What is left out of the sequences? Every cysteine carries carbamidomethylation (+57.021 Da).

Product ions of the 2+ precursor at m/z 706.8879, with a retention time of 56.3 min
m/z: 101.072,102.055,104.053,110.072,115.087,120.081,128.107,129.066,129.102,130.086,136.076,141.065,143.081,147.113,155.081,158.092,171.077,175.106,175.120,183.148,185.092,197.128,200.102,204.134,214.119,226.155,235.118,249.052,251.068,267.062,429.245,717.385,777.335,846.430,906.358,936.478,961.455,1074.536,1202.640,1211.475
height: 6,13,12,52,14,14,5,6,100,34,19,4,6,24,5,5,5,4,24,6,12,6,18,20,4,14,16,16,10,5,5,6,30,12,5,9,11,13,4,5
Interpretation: LPKLDELRDEGK - near certain, 99%
PTMs: none
Formula: C61H105N17O21
Theoretical neutral mass: 1411.7671 Da
From protein: Albumin (ALB, P02768)
Residues: 203-214
Annotation: 102.055: E immonium; 129.102: y1-H2O+; 130.086: y1-NH3+; 147.113: y1+; 183.148: a2+; 204.134: y2+; 717.385: y6+; 846.430: y7+; 961.455: y8+; 1074.536: y9+; 1202.640: y10+

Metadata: Species of origin: Homo sapiens. The sample: material: colon mucosa biopsy; clinical group: rheumatoid arthritis, gastrointestinal healthy; method: label-free LC-MS/MS, Q Exactive Plus, positive DDA. Frag. method: HCD.